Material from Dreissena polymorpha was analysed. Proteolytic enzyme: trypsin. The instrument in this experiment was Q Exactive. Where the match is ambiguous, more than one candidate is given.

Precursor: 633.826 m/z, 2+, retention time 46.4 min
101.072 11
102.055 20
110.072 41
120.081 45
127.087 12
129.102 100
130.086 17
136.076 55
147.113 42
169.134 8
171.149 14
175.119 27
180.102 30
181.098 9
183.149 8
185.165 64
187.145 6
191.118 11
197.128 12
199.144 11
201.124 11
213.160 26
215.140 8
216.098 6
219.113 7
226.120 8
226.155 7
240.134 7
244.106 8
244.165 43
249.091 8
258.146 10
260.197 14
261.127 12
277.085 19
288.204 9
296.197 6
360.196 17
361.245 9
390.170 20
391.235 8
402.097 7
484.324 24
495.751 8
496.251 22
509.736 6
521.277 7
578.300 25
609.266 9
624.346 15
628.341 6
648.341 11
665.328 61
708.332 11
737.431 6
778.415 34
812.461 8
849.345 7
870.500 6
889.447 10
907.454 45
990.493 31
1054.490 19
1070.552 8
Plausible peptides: {"VLM(+15.99)ELSGC(+57.02)TLK": 0.99}
Backbone bonds with an ion: 9 of 10 | Protein: Vitellogenin domain-containing protein (DPMN_192633, A0A9D4BFA6) | Observed mass: 1265.637 Da
Identified fragments:
ion	m/z
y1-H2O	129.102
a2	185.165
y6	665.328
y8	907.454
y1	147.113
y7	778.415
y9-CH4SO	990.493
b2	213.160
y5	578.300
immonium E	102.055
int LM(+15.99)E	390.170
y9	1054.490
y1-NH3	130.086
b3	360.196
y2	260.197
y8-H2O	889.447
int LSG	258.146
y3	361.245
int LSG-H2O	240.134
y4	521.277
b3-CH4SO	296.197